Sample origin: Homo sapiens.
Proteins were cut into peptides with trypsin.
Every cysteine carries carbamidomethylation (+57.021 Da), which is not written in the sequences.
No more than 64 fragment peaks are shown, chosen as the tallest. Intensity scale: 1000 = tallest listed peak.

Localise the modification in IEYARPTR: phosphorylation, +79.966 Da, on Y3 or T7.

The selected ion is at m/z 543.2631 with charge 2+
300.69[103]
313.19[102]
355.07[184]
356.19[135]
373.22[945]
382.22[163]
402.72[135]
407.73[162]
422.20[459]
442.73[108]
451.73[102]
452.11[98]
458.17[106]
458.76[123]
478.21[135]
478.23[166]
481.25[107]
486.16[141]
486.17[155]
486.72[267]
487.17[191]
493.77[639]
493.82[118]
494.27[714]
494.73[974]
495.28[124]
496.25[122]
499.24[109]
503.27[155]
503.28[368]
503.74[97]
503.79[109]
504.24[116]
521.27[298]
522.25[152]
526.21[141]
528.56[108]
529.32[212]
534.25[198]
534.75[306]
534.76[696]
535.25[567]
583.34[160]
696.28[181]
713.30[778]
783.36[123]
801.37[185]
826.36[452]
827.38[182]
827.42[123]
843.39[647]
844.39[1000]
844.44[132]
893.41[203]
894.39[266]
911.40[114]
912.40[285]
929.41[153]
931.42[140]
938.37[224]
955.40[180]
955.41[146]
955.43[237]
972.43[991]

Site = Y3; peptide = IEY(ph)ARPTR. y3 at 373.22, y4 at 529.32 and b5 at 713.30 can be explained by Y3 but not by T7.

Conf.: 0.99
Annotation:
300.69: y5^2
356.19: y3-NH3
373.22: y3
422.20: y6^2
458.17: a3
478.21: y7-NH3^2
486.16: b3
486.72: y7^2
494.27: parent-H3PO4^2
529.32: y4
534.25: parent-H2O^2
534.75: parent-NH3^2
583.34: y5-NH3
696.28: b5-NH3
713.30: b5
826.36: y6-NH3
843.39: y6
894.39: b7-NH3
911.40: b7
955.40: y7-NH3
972.43: y7